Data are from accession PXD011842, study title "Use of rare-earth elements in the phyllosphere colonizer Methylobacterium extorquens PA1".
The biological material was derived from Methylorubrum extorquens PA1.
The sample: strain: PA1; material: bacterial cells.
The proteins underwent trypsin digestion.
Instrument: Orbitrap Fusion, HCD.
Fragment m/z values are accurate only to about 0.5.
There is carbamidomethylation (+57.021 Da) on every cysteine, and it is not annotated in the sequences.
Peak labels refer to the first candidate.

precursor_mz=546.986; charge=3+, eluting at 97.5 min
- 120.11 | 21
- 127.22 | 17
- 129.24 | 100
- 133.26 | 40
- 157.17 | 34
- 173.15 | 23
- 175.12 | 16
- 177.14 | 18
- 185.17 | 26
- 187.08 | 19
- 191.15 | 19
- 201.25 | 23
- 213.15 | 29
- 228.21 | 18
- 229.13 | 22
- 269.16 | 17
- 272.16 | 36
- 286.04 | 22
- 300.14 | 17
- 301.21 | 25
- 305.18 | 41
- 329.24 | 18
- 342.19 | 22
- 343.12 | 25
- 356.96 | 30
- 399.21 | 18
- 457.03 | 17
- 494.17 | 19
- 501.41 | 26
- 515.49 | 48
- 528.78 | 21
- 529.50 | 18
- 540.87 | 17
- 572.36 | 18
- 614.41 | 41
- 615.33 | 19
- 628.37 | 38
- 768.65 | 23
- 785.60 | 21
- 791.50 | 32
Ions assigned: a2 or y1-H2O 129.24, y5 515.49, y6 614.41, y12²⁺ 628.37, b3 272.16, b2 157.17, y15²⁺ 791.50, y3 301.21, y7 785.60, y6 iso1 615.33
ID: GVDILADAVK(carb)VTLGPK
Probability: 0.85
Next best: something else (0.15)
Modifications: carbamylation on K10 | Calculated monoisotopic mass: 1637.9352 Da | Share of listed intensity explained: 38% | Bond coverage: 8 of 15 | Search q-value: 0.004 | Residues the ladder does not order: L5-V9, T12-L13, G14-K16